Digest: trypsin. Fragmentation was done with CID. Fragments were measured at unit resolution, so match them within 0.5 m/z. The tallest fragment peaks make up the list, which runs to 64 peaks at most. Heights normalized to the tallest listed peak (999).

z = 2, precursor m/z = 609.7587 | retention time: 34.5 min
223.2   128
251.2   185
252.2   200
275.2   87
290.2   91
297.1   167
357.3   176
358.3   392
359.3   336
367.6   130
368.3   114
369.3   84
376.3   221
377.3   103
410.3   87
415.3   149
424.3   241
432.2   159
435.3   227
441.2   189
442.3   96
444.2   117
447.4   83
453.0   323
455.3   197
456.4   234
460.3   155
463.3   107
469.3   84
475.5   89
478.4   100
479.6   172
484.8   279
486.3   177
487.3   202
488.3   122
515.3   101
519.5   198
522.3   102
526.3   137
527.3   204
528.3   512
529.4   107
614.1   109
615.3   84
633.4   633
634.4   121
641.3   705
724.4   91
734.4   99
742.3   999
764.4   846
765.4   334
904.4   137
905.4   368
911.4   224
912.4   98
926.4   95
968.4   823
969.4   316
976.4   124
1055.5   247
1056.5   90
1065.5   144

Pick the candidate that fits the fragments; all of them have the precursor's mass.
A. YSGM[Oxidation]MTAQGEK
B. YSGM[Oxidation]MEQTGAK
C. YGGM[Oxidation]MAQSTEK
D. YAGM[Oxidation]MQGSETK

Result: B, YSGM[Oxidation]MEQTGAK. Per candidate, the matched b and y ions number 10 for A, 13 for B, 4 for C and 3 for D.

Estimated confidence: 98%
Peak labels: 275.2 -> y3; 376.3 -> y4; 633.4 -> y6; 764.4 -> y7; 911.4 -> y8; 456.4 -> y8^2; 968.4 -> y9; 484.8 -> y9^2; 1055.5 -> y10; 528.3 -> y10^2; 251.2 -> b2; 455.3 -> b4; 486.3 -> y5-H2O; 487.3 -> y5-NH3; 290.2 -> b3-H2O; 926.4 -> b8-H2O; 223.2 -> a2; 634.4 -> y6 iso1; 765.4 -> y7 iso1; 912.4 -> y8 iso1; 969.4 -> y9 iso1; 1056.5 -> y10 iso1